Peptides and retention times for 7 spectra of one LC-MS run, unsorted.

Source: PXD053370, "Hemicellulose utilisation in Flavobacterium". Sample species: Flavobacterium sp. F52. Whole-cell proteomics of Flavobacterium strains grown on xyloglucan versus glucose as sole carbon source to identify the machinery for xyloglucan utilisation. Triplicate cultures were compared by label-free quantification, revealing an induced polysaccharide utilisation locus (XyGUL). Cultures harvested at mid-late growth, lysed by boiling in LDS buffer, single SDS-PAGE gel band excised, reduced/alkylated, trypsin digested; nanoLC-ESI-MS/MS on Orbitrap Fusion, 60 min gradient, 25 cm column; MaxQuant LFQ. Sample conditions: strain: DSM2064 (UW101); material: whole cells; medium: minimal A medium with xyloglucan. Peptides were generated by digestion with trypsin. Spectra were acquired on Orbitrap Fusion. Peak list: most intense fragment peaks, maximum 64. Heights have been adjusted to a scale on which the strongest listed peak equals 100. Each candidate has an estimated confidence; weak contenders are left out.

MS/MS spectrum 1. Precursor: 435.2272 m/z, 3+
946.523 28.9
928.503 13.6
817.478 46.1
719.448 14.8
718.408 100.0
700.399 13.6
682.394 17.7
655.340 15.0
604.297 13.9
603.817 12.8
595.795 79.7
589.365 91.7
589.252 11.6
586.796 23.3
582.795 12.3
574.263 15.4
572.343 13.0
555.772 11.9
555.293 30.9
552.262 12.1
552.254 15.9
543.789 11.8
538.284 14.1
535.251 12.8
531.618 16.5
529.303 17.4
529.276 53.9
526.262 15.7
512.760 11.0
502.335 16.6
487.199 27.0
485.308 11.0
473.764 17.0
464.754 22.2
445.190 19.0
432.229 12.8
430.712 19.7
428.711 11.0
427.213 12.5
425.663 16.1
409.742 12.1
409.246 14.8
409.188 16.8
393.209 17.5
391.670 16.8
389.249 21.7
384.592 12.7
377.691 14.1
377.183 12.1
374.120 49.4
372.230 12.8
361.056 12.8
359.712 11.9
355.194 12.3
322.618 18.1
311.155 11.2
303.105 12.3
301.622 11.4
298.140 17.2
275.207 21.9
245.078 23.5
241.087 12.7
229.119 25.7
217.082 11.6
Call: IDEEVESINKK (0.99)
Ion assignments: 275.207 y(2) | 389.249 y(3) | 502.335 y(4) | 589.365 y(5) | 718.408 y(6) | 359.712 y(6)++ | 817.478 y(7) | 409.246 y(7)++ | 946.523 y(8) | 473.764 y(8)++ | 538.284 y(9)++ | 595.795 y(10)++ | 229.119 b(2) | 487.199 b(4) | 372.230 y(3)-NH3 | 485.308 y(4)-NH3 | 572.343 y(5)-NH3 | 700.399 y(6)-H2O | 928.503 y(8)-H2O | 464.754 y(8)-H2O++ | 529.276 y(9)-H2O++ | 586.796 y(10)-H2O++ | 217.082 internal ES | 245.078 internal DE | 374.120 internal DEE | 445.190 internal EVES
Recorded at 15.0 min

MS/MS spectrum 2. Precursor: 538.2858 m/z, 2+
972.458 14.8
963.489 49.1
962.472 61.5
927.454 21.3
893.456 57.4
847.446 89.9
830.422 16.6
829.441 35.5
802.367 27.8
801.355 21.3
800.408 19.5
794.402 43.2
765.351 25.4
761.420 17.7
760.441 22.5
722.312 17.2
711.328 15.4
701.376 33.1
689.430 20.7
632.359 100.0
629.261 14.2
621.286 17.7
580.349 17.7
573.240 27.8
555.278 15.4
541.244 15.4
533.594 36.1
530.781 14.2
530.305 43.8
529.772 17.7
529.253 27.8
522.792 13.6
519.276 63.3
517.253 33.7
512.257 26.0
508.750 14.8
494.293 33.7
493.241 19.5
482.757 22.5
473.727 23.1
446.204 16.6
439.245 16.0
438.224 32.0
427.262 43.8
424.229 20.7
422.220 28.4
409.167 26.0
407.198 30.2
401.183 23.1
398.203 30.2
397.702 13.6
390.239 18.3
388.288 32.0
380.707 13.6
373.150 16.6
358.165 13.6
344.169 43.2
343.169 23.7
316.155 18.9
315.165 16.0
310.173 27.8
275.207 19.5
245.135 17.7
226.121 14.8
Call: LDSQIEDKK (0.99)
Ion assignments: 275.207 y(2) | 390.239 y(3) | 519.276 y(4) | 632.359 y(5) | 380.707 y(6)++ | 847.446 y(7) | 424.229 y(7)++ | 962.472 y(8) | 316.155 b(3) | 801.355 b(7) | 829.441 y(7)-H2O | 830.422 y(7)-NH3 | 529.772 precursor-NH3++
Recorded at 11.5 min

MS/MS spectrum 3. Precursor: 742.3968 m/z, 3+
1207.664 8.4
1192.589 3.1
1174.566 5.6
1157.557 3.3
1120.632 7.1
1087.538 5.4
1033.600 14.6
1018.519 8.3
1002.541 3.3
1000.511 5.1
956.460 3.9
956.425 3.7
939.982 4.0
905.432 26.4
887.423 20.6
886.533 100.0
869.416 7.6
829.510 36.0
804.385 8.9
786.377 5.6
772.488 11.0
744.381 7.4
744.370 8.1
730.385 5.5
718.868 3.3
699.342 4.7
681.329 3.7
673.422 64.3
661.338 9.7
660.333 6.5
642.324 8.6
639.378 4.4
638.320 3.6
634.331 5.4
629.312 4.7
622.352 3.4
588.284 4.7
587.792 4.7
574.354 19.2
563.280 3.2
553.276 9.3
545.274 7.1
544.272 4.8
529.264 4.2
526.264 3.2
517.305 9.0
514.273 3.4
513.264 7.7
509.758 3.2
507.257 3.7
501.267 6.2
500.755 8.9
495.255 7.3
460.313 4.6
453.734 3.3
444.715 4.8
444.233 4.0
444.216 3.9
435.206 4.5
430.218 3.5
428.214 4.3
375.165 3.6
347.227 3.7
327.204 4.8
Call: GPSGTLFGSTISSFGGVVNLVTK (0.99)
Ion assignments: 347.227 y(3) | 460.313 y(4) | 574.354 y(5) | 673.422 y(6) | 772.488 y(7) | 829.510 y(8) | 886.533 y(9) | 1033.600 y(10) | 517.305 y(10)++ | 1120.632 y(11) | 1207.664 y(12) | 513.264 b(6) | 660.333 b(7) | 804.385 b(9) | 905.432 b(10) | 1018.519 b(11) | 1192.589 b(13) | 495.255 b(6)-H2O | 642.324 b(7)-H2O | 699.342 b(8)-H2O | 786.377 b(9)-H2O | 887.423 b(10)-H2O | 1000.511 b(11)-H2O | 1087.538 b(12)-H2O | 1174.566 b(13)-H2O | 327.204 internal VNL
Recorded at 44.6 min

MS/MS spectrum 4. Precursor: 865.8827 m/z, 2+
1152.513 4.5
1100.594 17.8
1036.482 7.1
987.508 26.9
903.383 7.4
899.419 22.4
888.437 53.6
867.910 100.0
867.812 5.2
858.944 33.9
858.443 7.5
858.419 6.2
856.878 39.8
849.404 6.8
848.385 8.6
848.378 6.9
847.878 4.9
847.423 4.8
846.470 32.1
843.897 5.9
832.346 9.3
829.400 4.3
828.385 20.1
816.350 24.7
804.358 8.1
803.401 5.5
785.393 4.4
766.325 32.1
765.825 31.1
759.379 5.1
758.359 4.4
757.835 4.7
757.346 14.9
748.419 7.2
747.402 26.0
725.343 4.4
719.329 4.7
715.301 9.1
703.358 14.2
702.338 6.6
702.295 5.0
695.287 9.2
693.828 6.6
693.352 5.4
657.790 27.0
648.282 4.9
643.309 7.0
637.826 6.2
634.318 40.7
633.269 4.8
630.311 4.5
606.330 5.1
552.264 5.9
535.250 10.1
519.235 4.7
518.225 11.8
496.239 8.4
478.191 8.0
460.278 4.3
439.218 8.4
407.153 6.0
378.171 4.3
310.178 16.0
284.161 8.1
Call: VTTDYDHAANFGEYK (0.99)
Ion assignments: 310.178 y(2) | 439.218 y(3) | 496.239 y(4) | 643.309 y(5) | 757.346 y(6) | 828.385 y(7) | 899.419 y(8) | 1036.482 y(9) | 657.790 y(11)++ | 715.301 y(12)++ | 765.825 y(13)++ | 816.350 y(14)++ | 695.287 b(6) | 832.346 b(7) | 903.383 b(8) | 284.161 b(3)-H2O | 702.295 b(13)-H2O++ | 856.878 precursor-H2O++ | 766.325 y(13)++ isotope
Recorded at 22.9 min

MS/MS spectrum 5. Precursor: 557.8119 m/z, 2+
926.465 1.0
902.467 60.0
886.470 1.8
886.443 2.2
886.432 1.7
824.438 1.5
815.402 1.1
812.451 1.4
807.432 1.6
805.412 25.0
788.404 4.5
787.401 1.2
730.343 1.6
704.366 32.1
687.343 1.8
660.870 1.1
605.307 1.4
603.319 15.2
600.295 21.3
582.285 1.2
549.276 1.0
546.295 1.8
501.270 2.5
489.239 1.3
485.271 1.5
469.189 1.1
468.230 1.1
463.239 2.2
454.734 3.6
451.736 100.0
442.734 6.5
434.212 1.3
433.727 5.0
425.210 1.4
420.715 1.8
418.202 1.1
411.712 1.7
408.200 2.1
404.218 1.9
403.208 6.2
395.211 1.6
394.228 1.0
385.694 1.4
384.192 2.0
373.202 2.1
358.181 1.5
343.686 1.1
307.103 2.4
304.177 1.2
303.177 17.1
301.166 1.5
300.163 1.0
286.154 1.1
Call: LVPTTGKDQR (0.99)
Ion assignments: 303.177 y(2) | 418.202 y(3) | 546.295 y(4) | 603.319 y(5) | 704.366 y(6) | 805.412 y(7) | 403.208 y(7)++ | 902.467 y(8) | 451.736 y(8)++ | 501.270 y(9)++ | 812.451 b(8) | 286.154 y(2)-NH3 | 687.343 y(6)-NH3 | 787.401 y(7)-H2O | 442.734 y(8)-H2O++ | 485.271 internal PTTGK | 600.295 internal PTTGKD
Recorded at 11.1 min

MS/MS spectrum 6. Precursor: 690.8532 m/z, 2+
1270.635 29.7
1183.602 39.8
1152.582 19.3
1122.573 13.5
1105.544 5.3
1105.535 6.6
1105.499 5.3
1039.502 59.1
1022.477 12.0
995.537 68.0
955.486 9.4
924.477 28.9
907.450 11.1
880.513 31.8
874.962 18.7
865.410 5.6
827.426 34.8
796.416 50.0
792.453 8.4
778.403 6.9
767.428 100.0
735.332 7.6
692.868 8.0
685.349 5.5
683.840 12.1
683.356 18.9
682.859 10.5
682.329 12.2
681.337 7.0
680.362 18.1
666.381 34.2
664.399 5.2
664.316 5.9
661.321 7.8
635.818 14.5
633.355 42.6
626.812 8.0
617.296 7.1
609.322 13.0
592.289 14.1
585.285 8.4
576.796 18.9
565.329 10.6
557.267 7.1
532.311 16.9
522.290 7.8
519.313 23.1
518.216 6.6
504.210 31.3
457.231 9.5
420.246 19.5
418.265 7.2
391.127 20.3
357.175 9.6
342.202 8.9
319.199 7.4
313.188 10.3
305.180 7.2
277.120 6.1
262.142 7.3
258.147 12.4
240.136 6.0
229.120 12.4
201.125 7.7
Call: DILDQYTNLTGK (0.99)
Ion assignments: 305.180 y(3) | 418.265 y(4) | 532.311 y(5) | 633.355 y(6) | 796.416 y(7) | 924.477 y(8) | 1039.502 y(9) | 1152.582 y(10) | 576.796 y(10)++ | 229.120 b(2) | 342.202 b(3) | 457.231 b(4) | 585.285 b(5) | 778.403 y(7)-H2O | 907.450 y(8)-NH3 | 1022.477 y(9)-NH3 | 201.125 a(2) | 682.329 precursor-NH3++ | 357.175 internal LDQ
Recorded at 37.4 min

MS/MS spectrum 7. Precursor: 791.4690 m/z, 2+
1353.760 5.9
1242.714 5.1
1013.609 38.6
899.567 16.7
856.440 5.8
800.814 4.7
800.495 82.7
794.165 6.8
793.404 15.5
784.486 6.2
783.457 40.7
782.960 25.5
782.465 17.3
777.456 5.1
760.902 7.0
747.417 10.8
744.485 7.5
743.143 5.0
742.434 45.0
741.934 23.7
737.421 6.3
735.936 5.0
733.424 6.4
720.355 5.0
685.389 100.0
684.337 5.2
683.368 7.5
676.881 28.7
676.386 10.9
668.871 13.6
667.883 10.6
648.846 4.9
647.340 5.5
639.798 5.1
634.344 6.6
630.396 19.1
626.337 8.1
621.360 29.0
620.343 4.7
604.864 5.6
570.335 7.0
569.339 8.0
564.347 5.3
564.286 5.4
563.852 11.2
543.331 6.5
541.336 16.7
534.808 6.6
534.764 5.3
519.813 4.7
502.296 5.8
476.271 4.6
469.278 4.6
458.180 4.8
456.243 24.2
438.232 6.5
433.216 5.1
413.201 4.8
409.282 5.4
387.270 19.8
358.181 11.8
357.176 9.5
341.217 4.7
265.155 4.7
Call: VLQDLNVGIKDVIR (0.99)
Ion assignments: 387.270 y(3) | 502.296 y(4) | 630.396 y(5) | 800.495 y(7) | 899.567 y(8) | 1013.609 y(9) | 563.852 y(10)++ | 621.360 y(11)++ | 685.389 y(12)++ | 741.934 y(13)++ | 341.217 b(3) | 456.243 b(4) | 683.368 b(6) | 676.386 y(12)-H2O++ | 676.881 y(12)-NH3++ | 733.424 y(13)-NH3++ | 438.232 b(4)-H2O | 782.465 precursor-H2O++ | 782.960 precursor-NH3++ | 357.176 internal LQD | 783.457 precursor-NH3++ isotope
Recorded at 35.4 min